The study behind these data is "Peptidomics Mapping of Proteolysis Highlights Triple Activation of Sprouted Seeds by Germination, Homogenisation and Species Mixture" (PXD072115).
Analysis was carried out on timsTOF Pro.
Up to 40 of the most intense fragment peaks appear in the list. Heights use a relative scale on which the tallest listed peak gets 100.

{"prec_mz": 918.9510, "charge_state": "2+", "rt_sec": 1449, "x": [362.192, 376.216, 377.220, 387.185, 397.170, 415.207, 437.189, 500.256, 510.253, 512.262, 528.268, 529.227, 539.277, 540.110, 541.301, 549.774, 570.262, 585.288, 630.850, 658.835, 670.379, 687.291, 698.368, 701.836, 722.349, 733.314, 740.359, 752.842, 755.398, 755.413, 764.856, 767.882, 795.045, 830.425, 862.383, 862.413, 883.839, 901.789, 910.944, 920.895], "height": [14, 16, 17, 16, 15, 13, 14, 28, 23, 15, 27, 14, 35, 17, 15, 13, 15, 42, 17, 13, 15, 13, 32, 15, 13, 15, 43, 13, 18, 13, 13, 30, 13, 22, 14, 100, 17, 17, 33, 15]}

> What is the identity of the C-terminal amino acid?
The residue is lysine (K).

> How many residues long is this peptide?
Its length is 17 residues.

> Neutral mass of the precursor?
1835.887 Da [(m/z − 1.00728) × 2].

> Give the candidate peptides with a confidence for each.
* IPTSEGIGENVSNYTQK [almost certain]

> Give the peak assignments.
* 862.413 = y16++
* 740.359 = y6+
* 585.288 = b6+
* 539.277 = y4+
* 698.368 = b7+
* 528.268 = b5+
* 510.253 = b5-H2O+
* 755.398 = b8+
* 387.185 = int. SEGI
* 376.216 = y3+
* 570.262 = y10++
* 670.379 = a7+
* 722.349 = y6-H2O+

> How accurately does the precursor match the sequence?
The calculated value is m/z 918.9523, and the resulting error is -1.5 ppm.

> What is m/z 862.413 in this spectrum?
m/z 862.413 = y16++; the last 16 residues (PTSEGIGENVSNYTQK), charge 2+.

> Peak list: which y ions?
y3, y4, y6, y10 and y16.

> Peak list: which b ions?
b5, b6, b7 and b8.